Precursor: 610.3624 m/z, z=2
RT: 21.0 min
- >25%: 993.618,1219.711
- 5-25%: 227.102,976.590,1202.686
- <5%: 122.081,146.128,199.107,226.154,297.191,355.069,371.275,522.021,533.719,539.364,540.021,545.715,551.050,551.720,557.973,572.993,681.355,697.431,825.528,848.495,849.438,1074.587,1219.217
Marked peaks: y1 at 146.128 | y3 at 371.275 | y5 at 539.364 | y7 at 697.431 | y8 at 825.528 | y10 at 993.618 | b2 at 227.102 | b7 at 681.355 | b9 at 849.438 | b11 at 1074.587 | y6-NH3++ at 297.191 | y10-NH3 at 976.590 | a2 at 199.107 | precursor at 1219.711
Rank 1: PEPAKSAPAPKK-[-0.9840]
Probability: 99%
Elemental formula: C55H94N16O15; Calculated monoisotopic mass: 1218.7085 Da; Error: +1.5 ppm; Intensity explained: 83%; Backbone bonds with an ion: 6 of 11; Precursor neutral mass: 1218.710 Da

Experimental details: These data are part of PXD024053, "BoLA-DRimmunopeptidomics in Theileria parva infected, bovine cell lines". Taxonomy: Bos taurus. Data were acquired on peptides that had not been treated with a protease.